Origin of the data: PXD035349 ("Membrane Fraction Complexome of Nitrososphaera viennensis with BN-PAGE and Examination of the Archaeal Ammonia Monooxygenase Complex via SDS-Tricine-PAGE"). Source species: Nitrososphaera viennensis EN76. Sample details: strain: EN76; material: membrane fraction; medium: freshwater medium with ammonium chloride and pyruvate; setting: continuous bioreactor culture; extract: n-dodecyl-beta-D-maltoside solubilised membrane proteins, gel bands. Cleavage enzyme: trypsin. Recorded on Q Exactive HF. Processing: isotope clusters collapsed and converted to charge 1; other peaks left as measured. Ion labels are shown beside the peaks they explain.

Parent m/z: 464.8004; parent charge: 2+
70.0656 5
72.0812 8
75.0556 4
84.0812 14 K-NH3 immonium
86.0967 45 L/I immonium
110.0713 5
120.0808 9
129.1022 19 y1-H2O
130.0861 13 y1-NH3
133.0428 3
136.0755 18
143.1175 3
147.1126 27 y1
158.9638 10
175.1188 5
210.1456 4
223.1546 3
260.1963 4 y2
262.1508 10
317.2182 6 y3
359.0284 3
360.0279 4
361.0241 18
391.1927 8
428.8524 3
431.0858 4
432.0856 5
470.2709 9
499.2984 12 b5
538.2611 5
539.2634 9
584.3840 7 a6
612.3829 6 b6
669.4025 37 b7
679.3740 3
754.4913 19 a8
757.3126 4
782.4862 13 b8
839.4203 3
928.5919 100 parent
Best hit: RGTLAIGIK (confident)
Modifications: none | Calculated monoisotopic mass: 927.5866 Da | Mass error: -0.3 ppm | Backbone bonds with an ion: 4 of 8 | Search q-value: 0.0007 | Protein's organism: Nitrososphaera viennensis | Precursor neutral mass: 927.586 Da | Order not fixed by the main ion series: R1-A5